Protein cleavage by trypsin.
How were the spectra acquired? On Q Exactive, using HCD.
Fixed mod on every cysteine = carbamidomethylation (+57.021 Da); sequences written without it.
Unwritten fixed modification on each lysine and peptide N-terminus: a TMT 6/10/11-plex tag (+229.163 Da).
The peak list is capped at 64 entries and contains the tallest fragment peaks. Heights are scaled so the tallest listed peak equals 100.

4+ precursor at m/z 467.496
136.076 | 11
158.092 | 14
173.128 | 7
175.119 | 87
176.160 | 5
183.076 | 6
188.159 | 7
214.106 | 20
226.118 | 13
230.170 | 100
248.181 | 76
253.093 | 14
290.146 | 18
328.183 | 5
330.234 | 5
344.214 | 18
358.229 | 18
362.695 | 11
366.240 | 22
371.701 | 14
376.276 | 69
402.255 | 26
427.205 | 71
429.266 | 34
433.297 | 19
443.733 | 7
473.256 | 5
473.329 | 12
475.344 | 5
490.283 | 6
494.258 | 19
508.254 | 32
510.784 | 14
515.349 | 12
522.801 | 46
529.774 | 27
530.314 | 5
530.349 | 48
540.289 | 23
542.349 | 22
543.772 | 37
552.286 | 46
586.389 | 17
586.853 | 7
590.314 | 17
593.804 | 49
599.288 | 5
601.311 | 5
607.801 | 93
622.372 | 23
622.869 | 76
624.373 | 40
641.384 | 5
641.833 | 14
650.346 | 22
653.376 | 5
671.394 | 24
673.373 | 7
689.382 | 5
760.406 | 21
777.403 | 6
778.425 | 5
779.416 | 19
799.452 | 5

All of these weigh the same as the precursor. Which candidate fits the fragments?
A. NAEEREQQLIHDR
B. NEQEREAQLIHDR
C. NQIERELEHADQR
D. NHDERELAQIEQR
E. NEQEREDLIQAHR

Selected: B, NEQEREAQLIHDR. The number of matched b and y ions is 9 for A, 13 for B, 3 for C, 3 for D and 6 for E.

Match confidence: 99%
Matched peaks:
whole tag	230.170
b8^2	607.801
y1	175.119
y3	427.205
b7^2	543.772
b6^2	508.254
y4	540.289
y3^2	214.106
y2	290.146
b1	344.214
y1-NH3	158.092
b5^2	443.733
b2	473.256
y5	653.376
b3	601.311
b8-NH3^2	599.288